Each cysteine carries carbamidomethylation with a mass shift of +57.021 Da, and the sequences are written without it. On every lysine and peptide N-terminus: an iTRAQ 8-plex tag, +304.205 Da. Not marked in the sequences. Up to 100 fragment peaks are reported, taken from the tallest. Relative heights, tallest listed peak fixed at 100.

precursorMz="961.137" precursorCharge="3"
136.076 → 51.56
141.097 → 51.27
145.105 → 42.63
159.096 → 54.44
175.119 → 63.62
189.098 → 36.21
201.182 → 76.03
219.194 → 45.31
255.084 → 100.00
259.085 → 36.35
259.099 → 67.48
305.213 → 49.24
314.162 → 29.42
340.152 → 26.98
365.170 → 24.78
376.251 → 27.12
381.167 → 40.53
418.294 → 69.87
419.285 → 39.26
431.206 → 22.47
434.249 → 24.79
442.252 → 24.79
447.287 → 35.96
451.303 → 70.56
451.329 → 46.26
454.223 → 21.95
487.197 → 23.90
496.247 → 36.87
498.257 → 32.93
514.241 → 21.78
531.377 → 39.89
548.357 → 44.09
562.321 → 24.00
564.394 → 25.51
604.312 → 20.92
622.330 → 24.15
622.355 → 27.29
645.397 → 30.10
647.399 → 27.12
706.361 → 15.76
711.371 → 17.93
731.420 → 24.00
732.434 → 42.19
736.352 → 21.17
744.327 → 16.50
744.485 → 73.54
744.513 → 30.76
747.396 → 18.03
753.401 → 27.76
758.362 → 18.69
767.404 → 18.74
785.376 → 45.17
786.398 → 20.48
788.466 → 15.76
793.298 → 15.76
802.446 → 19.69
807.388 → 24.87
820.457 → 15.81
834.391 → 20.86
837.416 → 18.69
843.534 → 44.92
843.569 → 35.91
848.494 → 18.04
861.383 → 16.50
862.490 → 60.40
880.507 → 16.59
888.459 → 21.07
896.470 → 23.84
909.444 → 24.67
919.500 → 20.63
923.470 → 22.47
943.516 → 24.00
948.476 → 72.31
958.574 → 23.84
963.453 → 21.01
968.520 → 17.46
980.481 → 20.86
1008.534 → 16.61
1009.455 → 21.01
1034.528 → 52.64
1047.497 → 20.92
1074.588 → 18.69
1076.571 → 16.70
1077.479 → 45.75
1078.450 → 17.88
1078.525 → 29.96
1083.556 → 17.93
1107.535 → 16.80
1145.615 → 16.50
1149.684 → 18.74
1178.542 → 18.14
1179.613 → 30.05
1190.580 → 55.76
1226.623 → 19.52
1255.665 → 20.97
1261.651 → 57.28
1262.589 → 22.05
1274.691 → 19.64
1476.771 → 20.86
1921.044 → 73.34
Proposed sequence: ILNVVN(+0.98)SDNMSQAIEYYSNFVR
Assignment confidence: likely
Close rivals: ILNVVNSDN(+0.98)MSQAIEYYSNFVR - unlikely
The peaks do not settle the modification site.
Peak identities (best match): 136.08 imm(Y) | 175.12 y1 | 305.21 whole tag | 418.29 b1 | 531.38 b2 | 604.31 y5-H2O | 622.33 y5 | 744.49 b4 | 785.38 y6 | 843.57 b5 | 861.38 y14 2+ | 958.57 b6 | 1077.48 y8 | 1190.58 y9 | 1274.69 b9

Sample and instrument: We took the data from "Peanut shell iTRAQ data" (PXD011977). Derived from Arachis hypogaea. Digestion of the proteins employed trypsin. Tandem mass spectra were obtained on TripleTOF 5600.